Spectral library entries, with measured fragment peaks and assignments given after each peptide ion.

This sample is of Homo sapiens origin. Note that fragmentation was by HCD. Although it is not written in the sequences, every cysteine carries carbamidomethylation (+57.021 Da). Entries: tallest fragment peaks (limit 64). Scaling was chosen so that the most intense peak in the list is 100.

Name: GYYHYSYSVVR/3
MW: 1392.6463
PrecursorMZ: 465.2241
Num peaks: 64
110.072 18 imm H
119.050 5
120.081 5
129.103 3
136.076 100 imm Y
142.098 3
147.113 2
158.093 2 y1-NH3
159.113 9 internal-SV-CO
166.062 7
173.129 4
175.120 21 y1
187.109 5 internal-SV
193.098 57 a2
201.125 2
221.093 4 b2
223.109 4 internal-YS-CO
228.114 4
233.166 3
235.110 2
251.104 3 internal-YS
257.162 8 y2-NH3
273.135 15 internal-YH-CO
274.188 25 y2
284.104 13
301.130 52 internal-YH
311.141 3
339.136 2
372.162 2
373.258 23 y3
378.550 2
401.667 2
425.184 2
443.266 2 y4-NH3
444.686 3
445.182 4
453.695 6
460.289 66 y4
481.223 2
493.224 4 a4
496.749 4 y8-H2O 2+
505.759 16 y8 2+
521.215 4 b4
533.217 3
551.231 3 internal-YHYS
559.323 2
566.821 2
569.771 4
578.290 2 y9-H2O 2+
587.290 7 y9 2+
590.240 2
596.842 2
608.252 3
623.353 13 y5
639.257 5
656.283 4 a5
684.283 6 b5
692.378 3 y6-H2O
710.386 23 y6
743.318 4 a6
753.301 7 b6-H2O
771.310 11 b6
855.440 7 y7-H2O
873.449 46 y7
Conf.: confident